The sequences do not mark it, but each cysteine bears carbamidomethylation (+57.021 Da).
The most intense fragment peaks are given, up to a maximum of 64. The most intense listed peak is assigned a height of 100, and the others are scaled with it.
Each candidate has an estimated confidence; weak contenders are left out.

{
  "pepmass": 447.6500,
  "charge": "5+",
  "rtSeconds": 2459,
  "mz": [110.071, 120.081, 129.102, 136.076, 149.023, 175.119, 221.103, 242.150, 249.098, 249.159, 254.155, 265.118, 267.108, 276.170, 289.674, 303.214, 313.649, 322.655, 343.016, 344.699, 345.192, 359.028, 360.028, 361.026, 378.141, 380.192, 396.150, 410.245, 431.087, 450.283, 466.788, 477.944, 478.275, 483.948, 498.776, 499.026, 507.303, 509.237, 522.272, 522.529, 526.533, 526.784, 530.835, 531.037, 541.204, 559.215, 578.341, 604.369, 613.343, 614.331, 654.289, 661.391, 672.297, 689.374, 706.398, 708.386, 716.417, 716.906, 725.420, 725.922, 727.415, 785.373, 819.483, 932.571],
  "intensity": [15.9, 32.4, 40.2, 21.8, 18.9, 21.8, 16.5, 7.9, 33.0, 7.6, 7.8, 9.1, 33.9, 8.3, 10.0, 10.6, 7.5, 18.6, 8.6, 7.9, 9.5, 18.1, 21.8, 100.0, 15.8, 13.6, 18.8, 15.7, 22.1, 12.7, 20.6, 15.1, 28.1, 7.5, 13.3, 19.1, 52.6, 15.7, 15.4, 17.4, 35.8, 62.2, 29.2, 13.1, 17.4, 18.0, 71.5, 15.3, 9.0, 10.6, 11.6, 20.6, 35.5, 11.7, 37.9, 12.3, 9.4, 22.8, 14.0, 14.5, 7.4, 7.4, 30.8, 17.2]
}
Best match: LEHEYIQNFKILQAGFKR
Probability: 99%
PTMs: none; Formula: C104H160N28O27; Theoretical neutral mass: 2233.2008 Da; Intensity explained: 56%; Backbone bonds with an ion: 15 of 17; Protein match: Microtubule-associated protein RP/EB family member 1 (MAPRE1, Q15691); Position in protein: 67-84; Measured neutral mass: 2233.214 Da
Assigned peaks: y_1+ = 175.119 | y_2+ = 303.214 | y_3+ = 450.283 | y_4+ = 507.303 | y_4++ = 254.155 | y_5+ = 578.341 | y_5++ = 289.674 | y_6+ = 706.398 | y_7+ = 819.483 | y_7++ = 410.245 | y_8+ = 932.571 | y_8++ = 466.788 | y_9++ = 530.835 | y_10++ = 604.369 | y_11++ = 661.391 | y_12++ = 725.420 | y_12+++ = 483.948 | b_3+ = 380.192 | b_4+ = 509.237 | b_5+ = 672.297 | y_6-NH3+ = 689.374 | y_6-NH3++ = 345.192 | y_12-NH3++ = 716.906 | b_5-H2O+ = 654.289 | IQ internal = 242.150 | EH-H2O internal = 249.098 | EH internal = 267.108 | FK internal = 276.170 | EHE-H2O internal = 378.141 | EHE internal = 396.150 | EHEY internal = 559.215 | imm. H = 110.071 | imm. F = 120.081 | imm. Y = 136.076 | y_12++ isotope = 725.922

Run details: Derived from Homo sapiens. The protease here was trypsin. Fragmentation mode: HCD.